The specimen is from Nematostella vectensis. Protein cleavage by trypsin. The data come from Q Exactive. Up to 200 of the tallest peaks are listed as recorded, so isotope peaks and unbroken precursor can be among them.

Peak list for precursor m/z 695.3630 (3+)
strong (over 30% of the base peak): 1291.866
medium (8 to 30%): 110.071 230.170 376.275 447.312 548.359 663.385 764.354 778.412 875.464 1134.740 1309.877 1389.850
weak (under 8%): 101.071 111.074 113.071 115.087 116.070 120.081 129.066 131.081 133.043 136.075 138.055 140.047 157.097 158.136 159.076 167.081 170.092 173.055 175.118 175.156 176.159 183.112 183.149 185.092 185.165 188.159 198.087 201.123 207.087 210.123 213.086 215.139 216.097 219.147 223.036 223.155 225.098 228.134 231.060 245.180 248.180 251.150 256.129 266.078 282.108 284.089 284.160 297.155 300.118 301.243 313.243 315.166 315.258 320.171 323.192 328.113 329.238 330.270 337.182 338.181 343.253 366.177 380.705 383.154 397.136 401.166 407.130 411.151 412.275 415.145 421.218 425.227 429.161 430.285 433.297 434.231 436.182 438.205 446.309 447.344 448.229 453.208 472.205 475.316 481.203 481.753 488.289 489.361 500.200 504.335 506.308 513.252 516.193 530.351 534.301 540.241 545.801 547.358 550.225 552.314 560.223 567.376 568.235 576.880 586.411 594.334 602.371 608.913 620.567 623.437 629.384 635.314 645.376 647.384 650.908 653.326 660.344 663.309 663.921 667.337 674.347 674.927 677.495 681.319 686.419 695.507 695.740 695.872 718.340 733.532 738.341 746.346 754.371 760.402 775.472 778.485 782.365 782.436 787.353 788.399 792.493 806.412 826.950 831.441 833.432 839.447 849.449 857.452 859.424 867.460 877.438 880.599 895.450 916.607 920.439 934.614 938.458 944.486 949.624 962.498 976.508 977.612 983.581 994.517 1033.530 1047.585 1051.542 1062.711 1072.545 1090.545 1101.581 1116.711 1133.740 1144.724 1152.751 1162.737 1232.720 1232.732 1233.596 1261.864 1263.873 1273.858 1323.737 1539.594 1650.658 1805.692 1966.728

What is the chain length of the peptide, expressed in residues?
18 amino acid residues.

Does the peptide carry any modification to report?
Yes, this peptide carries a TMT 6/10/11-plex tag on K18.

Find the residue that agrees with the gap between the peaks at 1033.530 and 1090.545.
Measured gap 57.015 versus residue mass 57.021: a match to glycine (G).

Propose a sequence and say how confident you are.
DDIHSLTIVGASPDDTAK(+229.16)
Conf.: 99%

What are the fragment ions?
110.071 imm H
111.074 imm H M+1
198.087 int. GAS-18
216.097 int. GAS
228.134 int. VGA
230.170 tag ion
231.060 b2
256.129 int. ASP
282.108 int. SPD-18
300.118 int. SPD
315.166 int. VGAS
320.171 int. IHS-18
323.192 y4-18^2
328.113 int. PDD
338.181 int. IHS
366.177 int. DIH
376.275 y1
380.705 y5-18^2
415.145 int. SPDD
429.161 int. PDDT
430.285 y2-17
447.312 y2
448.229 b8^2
453.208 a4
481.203 b4
481.753 y7^2
500.200 int. PDDTA
530.351 y3-18
540.241 a5
548.359 y3
550.225 b5-18
568.235 b5
645.376 y4-18
653.326 a6
663.309 b6-18
663.385 y4
681.319 b6
754.371 a7
760.402 y5-18
764.354 b7-18
778.412 y5
782.365 b7
857.452 y6-18
867.460 a8
875.464 y6
877.438 b8-18
895.450 b8
944.486 y7-18
962.498 y7
976.508 b9-18
994.517 b9
1033.530 y8
1051.542 b10
1072.545 y9-18
1090.545 y9